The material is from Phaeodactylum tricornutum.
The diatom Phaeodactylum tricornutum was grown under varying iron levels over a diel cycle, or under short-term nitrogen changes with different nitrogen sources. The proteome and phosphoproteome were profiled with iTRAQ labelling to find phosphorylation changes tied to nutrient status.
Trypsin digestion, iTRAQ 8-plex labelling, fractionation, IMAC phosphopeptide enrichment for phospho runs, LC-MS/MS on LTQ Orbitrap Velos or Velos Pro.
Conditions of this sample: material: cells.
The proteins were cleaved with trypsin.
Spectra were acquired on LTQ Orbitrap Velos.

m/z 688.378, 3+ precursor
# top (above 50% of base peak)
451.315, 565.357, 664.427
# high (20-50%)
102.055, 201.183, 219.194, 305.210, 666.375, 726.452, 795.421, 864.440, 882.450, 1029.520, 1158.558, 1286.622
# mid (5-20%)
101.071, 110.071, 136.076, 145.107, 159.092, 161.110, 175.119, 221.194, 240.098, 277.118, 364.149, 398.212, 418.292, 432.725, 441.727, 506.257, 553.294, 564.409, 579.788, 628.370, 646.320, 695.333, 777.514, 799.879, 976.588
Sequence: [iTRAQ8plex]-TM[Oxidation]IESFEQLVNK[iTRAQ8plex] [0.99]
Matched intensity: 62%; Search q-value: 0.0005; Organism: Phaeodactylum tricornutum; Order taken from the database: T1-M2
Ion assignments:
immonium Q 101.071
immonium E 102.055
FE internal 277.118
whole tag 305.210
ESF internal 364.149
y1 451.315
b2 553.294
y2 565.357
y3 664.427
b3 666.375
y4 777.514
b4 795.421
b5-H2O 864.440
b5 882.450
b6 1029.520
b7 1158.558
b8 1286.622